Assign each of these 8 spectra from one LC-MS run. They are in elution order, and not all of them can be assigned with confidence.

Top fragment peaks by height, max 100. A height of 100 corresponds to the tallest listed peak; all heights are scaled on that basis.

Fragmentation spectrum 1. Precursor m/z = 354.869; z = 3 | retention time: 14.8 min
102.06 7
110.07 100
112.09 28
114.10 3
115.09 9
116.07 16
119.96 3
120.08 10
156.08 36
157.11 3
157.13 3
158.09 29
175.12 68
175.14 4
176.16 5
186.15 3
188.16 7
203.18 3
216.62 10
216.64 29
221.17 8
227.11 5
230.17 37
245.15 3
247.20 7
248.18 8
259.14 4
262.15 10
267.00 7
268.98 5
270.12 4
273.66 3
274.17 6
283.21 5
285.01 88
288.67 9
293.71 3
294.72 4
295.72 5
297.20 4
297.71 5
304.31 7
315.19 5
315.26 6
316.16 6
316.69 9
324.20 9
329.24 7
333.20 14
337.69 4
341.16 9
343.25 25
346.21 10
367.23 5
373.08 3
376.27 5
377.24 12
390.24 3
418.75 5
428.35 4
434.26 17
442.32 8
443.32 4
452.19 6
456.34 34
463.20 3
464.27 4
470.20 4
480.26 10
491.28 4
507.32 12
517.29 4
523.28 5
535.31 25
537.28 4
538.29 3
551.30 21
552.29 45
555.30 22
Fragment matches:
mz,ion
102.06,imm(E)
110.07,imm(H)
156.08,y1+
227.11,y2+
230.17,whole tag
297.20,b3++
315.26,a1+
341.16,y4+
343.25,b1+
390.24,b5++
418.75,b6++
428.35,a2+
452.19,y5-H2O+
456.34,b2+
470.20,y5+
Best candidate: (tmt)-LIHEGGAH 99%
Protein: NADPH--cytochrome P450 reductase (Por, P00388)

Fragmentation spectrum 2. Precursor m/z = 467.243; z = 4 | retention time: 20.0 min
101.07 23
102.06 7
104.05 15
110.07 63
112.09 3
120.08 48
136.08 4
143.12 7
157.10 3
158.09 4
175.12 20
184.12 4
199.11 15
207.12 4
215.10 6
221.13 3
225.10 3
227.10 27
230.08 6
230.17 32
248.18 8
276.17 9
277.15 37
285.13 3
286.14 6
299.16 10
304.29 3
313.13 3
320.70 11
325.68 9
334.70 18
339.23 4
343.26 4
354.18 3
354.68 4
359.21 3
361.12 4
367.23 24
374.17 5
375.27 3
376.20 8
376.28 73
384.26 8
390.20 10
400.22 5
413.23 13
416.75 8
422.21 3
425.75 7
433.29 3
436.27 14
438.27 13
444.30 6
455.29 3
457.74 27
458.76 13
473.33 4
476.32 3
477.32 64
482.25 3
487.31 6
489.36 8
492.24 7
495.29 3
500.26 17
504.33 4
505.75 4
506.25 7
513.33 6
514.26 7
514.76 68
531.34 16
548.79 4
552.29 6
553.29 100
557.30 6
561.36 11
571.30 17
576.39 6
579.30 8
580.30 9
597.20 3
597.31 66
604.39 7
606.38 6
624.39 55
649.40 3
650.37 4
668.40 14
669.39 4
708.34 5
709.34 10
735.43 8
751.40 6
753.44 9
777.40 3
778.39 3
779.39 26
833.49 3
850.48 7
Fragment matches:
mz,ion
101.07,imm(Q)
104.05,imm(M)
110.07,imm(H)
112.09,imm(R-NH3)
158.09,y1-NH3+
175.12,y1+
207.12,y3++
230.17,whole tag
276.17,y2+
299.16,y5++
334.70,b4++
343.26,b1+
354.18,y6-H2O++
354.68,y6-NH3++
361.12,internal-MN(deam)N
400.22,b5++
413.23,y3+
444.30,b2+
457.74,b6++
482.25,y4-H2O+
500.26,y4+
505.75,b7-H2O++
506.25,b7-NH3++
513.33,b3-H2O+
514.76,b7++
531.34,b3+
571.30,b8++
579.30,y5-H2O+
597.31,y5+
668.40,b4+
708.34,y6-NH3+
Best candidate: (tmt)-LTSHMN(deam)NLQPSHTR 80%; else (tmt)-LTSHMNN(deam)LQPSHTR 15%

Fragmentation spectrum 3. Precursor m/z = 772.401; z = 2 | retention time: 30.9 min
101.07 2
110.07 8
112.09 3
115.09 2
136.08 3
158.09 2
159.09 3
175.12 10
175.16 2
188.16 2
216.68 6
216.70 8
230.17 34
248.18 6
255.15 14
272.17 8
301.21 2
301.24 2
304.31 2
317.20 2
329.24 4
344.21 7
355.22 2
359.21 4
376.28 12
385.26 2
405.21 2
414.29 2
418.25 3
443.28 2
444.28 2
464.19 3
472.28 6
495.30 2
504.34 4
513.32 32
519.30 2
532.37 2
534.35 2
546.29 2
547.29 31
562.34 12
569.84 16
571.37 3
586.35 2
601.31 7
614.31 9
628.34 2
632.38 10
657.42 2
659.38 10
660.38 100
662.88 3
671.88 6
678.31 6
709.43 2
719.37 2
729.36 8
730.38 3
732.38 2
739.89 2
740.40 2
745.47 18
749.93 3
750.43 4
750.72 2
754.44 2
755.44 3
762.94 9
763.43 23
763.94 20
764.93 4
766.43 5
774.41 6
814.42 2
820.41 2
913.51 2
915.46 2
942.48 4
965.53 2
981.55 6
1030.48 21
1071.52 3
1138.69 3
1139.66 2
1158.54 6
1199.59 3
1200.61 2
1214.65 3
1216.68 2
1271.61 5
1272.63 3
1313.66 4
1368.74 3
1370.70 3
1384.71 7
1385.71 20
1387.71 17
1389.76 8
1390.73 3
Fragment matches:
mz,ion
101.07,imm(Q)
112.09,imm(R-NH3)
158.09,y1-NH3+
159.09,imm(W)
175.12,y1+
230.17,whole tag
255.15,y2-NH3+
272.17,y2+
344.21,b1+
385.26,y3+
472.28,b2+
495.30,y4-H2O+
513.32,y4+
601.31,b3+
628.34,y5+
814.42,y6+
915.46,b5+
942.48,y7+
1030.48,b6+
1071.52,y8+
1158.54,b7+
1199.59,y9+
Best candidate: (tmt)-NQEQWDQLPR with an M+1 precursor 99%
Protein: Ubiquitin conjugation factor E4 (Ube4b, A0A8I6GAW9)

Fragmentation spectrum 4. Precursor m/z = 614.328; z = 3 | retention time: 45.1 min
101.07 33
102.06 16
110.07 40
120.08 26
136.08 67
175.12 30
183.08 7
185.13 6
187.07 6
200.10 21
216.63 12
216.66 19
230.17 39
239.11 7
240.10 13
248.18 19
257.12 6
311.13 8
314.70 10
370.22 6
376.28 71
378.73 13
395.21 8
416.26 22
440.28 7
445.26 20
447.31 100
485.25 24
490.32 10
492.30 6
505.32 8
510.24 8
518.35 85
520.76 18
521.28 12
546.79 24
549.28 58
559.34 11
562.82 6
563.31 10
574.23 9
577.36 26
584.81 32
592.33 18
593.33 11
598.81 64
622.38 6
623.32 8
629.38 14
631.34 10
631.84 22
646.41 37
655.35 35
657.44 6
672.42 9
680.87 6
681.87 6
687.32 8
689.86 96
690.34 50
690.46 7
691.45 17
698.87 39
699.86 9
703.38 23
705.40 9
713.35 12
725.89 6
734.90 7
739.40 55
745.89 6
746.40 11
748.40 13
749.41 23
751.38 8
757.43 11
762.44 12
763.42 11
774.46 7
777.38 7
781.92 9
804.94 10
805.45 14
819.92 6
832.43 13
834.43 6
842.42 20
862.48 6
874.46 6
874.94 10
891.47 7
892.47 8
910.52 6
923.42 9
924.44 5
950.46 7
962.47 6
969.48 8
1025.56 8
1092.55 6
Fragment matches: nothing assigned
Best candidate: no reliable match

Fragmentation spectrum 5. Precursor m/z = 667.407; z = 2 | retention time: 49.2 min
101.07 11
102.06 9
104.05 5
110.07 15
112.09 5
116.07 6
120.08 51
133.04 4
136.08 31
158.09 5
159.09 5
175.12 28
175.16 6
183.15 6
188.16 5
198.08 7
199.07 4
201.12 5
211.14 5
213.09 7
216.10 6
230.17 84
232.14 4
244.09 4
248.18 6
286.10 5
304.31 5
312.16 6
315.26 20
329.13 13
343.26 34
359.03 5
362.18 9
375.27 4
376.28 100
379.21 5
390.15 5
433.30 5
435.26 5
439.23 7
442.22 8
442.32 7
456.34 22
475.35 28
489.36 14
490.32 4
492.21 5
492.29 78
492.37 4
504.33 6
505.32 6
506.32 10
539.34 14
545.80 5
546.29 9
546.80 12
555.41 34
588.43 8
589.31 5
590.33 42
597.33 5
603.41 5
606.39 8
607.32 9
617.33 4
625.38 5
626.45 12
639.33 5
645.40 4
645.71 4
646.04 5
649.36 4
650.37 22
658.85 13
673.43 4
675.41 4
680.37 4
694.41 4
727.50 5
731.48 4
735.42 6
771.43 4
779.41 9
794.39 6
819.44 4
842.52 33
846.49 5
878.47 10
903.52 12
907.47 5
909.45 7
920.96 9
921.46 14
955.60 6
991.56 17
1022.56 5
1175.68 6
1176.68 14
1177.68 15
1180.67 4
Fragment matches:
mz,ion
112.09,imm(R-NH3)
120.08,imm(F)
158.09,y1-NH3+
175.12,y1+
230.17,whole tag
232.14,y2+
315.26,a1+
343.26,b1+
362.18,y3-NH3+
379.21,y3+
456.34,b2+
492.29,y4+
555.41,b3+
607.32,y5+
626.45,b4+
727.50,b5+
779.41,y7+
842.52,b6+
878.47,y8+
955.60,b7+
991.56,y9+
Best candidate: (tmt)-ILVATN(deam)LFGR 99%

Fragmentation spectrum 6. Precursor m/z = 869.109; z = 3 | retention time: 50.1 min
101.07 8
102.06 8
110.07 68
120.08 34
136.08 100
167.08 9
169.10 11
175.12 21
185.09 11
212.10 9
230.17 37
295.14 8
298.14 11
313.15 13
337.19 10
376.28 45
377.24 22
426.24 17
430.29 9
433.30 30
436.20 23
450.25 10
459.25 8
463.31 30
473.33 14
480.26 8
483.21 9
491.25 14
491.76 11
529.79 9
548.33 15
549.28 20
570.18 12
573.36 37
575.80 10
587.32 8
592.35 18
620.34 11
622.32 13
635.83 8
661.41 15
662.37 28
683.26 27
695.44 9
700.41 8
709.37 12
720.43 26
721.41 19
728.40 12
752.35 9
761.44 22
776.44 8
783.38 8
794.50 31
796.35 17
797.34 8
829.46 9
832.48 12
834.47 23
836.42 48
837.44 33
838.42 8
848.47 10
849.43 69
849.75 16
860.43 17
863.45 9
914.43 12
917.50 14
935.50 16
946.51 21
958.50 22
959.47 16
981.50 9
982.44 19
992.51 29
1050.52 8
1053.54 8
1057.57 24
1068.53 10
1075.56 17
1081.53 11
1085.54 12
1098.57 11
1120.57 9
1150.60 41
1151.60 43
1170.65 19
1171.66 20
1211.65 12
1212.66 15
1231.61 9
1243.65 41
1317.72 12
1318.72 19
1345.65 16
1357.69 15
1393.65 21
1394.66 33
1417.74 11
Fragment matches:
mz,ion
101.07,imm(Q)
102.06,imm(E)
120.08,imm(F)
136.08,imm(Y)
175.12,y1+
230.17,whole tag
483.21,y8-NH3++
752.35,y6+
848.47,b6+
917.50,b7-H2O+
935.50,b7+
982.44,y8+
1081.53,y9+
1098.57,b8+
1211.65,b9+
1212.66,b9+ 13C
1393.65,y12+
1394.66,y12+ 13C
Best candidate: (tmt)-VLM(ox)ASTSYLPSQVTEMFNQGR with an M+1 precursor 50%

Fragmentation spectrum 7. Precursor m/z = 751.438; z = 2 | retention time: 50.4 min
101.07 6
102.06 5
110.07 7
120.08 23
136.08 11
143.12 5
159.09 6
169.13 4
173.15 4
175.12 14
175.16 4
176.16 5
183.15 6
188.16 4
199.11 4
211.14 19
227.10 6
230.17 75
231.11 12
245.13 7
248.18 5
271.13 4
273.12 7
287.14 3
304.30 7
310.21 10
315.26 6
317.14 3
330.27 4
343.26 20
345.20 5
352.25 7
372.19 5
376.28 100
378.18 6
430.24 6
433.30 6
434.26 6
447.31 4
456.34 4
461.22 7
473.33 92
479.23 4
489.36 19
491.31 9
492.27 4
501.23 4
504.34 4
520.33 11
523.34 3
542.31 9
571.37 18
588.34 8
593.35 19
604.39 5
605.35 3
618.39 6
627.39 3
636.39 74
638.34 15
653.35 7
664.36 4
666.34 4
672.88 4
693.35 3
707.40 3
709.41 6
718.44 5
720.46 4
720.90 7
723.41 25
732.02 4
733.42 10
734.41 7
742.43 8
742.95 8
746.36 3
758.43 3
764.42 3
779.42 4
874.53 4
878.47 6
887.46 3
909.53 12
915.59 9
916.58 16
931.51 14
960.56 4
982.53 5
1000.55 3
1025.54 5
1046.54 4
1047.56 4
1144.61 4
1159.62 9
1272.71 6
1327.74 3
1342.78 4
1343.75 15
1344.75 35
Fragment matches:
mz,ion
120.08,imm(F)
230.17,whole tag
315.26,a1+
343.26,b1+
376.28,y1+
433.30,y2+
456.34,b2+
520.33,y3+
571.37,b3+
653.35,y4-H2O+
718.44,b4+
742.43,parent-H2O++
931.51,y6+
982.53,b6+
1046.54,y7+
1159.62,y8+
Best candidate: (tmt)-LIDFLESGK(tmt) + a sodium ion in place of a proton (+21.982 Da) (site open) 90%
Protein: RNA helicase (Ddx17, A6HSS3)

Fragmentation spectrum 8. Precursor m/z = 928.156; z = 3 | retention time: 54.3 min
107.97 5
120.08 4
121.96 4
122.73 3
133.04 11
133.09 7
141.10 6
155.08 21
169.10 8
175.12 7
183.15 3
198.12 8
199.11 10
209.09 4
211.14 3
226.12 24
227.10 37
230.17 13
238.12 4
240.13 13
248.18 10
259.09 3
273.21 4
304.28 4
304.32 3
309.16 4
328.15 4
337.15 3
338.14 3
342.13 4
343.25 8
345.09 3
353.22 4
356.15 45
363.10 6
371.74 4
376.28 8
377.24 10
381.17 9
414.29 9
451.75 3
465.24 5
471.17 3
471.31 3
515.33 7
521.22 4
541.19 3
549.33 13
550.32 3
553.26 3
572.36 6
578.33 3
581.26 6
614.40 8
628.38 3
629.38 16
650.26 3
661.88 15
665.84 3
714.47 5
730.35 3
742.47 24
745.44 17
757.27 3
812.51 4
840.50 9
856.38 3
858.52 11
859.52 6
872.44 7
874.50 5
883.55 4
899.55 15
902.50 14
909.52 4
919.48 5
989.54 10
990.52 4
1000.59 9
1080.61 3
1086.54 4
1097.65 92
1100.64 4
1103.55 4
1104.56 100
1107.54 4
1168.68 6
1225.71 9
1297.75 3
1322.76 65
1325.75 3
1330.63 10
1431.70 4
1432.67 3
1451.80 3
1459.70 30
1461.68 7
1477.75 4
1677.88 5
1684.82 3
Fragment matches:
mz,ion
133.04,imm(C(cam))
141.10,internal-AP-CO
155.08,internal-PG
169.10,internal-AP
175.12,y1+
199.11,internal-PE-CO
209.09,internal-PE-H2O
226.12,internal-PGA
227.10,internal-PE
230.17,whole tag
240.13,internal-APA
259.09,internal-EE
338.14,internal-PEE-H2O
342.13,internal-DPE
343.25,b1+
345.09,internal-C(cam)SD-H2O
353.22,internal-PAAI
356.15,internal-PEE
363.10,internal-C(cam)SD
414.29,b2+
465.24,internal-PGAPAA
471.17,internal-DPEE
471.31,b3+
515.33,y4+
549.33,y10++
572.36,b4+
581.26,internal-PEEPGA
614.40,y5+
629.38,b5+
661.88,y13++
714.47,a6+
742.47,b6+
745.44,y6+
858.52,y7+
874.50,a7+
902.50,b7+
989.54,b8+
1000.59,y9+
1080.61,y10-NH3+
1086.54,b9-H2O+
1097.65,y10+
1104.56,b9+
1168.68,y11+
1225.71,y12+
1322.76,y13+
1330.63,b11+
1431.70,a12+
1451.80,y14+
1459.70,b12+
1677.88,y16+
1684.82,b15+
Best candidate: (tmt)-LAGTGLC(cam)SDPEEPGAPAAIMVNLLR with an M+1 precursor 99%
Protein: NLR family member X1 (Nlrx1, Q5FVQ8)

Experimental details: The sample originates from Rattus norvegicus. Recorded for this sample: material: adenohypophysis; multiplexed conditions: negative control and GnRH (gonadorelin) treated. Proteins were proteolysed with trypsin. Mass spectrometer: Q Exactive HF. Fragmentation method: HCD.